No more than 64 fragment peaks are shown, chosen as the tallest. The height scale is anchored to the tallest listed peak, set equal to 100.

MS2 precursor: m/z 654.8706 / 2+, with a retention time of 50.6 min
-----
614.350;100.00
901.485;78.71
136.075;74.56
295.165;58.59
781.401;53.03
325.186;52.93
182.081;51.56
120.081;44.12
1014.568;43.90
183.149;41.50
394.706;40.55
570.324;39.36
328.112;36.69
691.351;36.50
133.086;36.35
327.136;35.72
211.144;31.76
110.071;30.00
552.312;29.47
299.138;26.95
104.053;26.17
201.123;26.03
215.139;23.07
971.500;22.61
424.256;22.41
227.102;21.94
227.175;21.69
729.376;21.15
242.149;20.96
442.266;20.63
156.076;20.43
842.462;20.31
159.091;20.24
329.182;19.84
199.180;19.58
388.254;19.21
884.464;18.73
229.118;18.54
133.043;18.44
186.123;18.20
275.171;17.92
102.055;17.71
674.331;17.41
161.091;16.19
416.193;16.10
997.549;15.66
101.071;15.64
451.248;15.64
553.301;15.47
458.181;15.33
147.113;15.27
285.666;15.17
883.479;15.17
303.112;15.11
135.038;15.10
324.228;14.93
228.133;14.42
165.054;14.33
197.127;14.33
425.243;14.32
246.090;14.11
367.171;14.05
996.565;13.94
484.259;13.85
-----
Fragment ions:
y1 +Y: 182.081
y2 +L: 295.165
b3 +QTH: 367.171
b6 +PNL: 691.351
b7^2 +P: 394.706
b8 +L: 901.485
b8^2: 451.248
b9 +I: 1014.568
b8-H2O: 883.479
b8-NH3: 884.464
b9-H2O: 996.565
b9-NH3: 997.549
a1: 101.071
int(LPL): 324.228
int(PNL): 325.186
immonium H: 110.071
immonium Y: 136.075
First choice: QTHPNLPLILY (confident)
Theoretical neutral mass: 1307.7238 Da; Precursor error: +2.2 ppm; Intensity explained: 34%; Bonds covered: 6 of 10; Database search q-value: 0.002; Precursor neutral mass: 1307.727 Da; Order not fixed by the main ion series: Q1-H3, P4-L6

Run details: Organism of origin: Arabidopsis thaliana. Sample conditions: material: anthers; time: flower stage 12-15; genotype: QQS overexpression (35S:QQS-Flag); extract: anti-FLAG immunoprecipitation. The proteins were cleaved with trypsin. Instrument used: LTQ. Fragmentation used: HCD.